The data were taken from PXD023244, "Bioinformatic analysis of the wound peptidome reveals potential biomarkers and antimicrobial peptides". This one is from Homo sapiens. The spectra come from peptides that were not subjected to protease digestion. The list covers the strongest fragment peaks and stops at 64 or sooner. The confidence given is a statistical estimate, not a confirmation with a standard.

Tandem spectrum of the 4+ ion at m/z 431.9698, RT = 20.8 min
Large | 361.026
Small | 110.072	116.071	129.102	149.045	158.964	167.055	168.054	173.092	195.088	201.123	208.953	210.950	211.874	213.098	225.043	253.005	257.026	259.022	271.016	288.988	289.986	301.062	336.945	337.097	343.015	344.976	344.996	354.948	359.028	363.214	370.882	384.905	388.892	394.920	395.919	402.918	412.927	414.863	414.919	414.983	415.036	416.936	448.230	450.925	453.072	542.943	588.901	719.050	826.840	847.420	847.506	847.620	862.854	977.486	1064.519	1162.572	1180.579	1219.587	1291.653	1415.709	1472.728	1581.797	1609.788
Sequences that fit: {"HGPVGPAGKHGNRGETGP": "good, 90%"}
Mods: none; Chemical formula: C72H113N27O23; Calculated monoisotopic mass: 1723.8503 Da; Precursor error: -0.1 ppm; Intensity explained: 11%; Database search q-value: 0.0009; Protein match: Collagen alpha-2(I) chain (COL1A2, P08123); Species: Homo sapiens; Precursor neutral mass: 1723.850 Da; Stretches of unproven order: H1-G2, P3-G5, A7-T16
What each peak is: immonium H at 110.072, y1 at 116.071, y2 at 173.092, b2 at 195.088, b5 at 448.230, y12-H2O at 1162.572, y12 at 1180.579, y15-H2O at 1415.709, a17 at 1581.797, b17 at 1609.788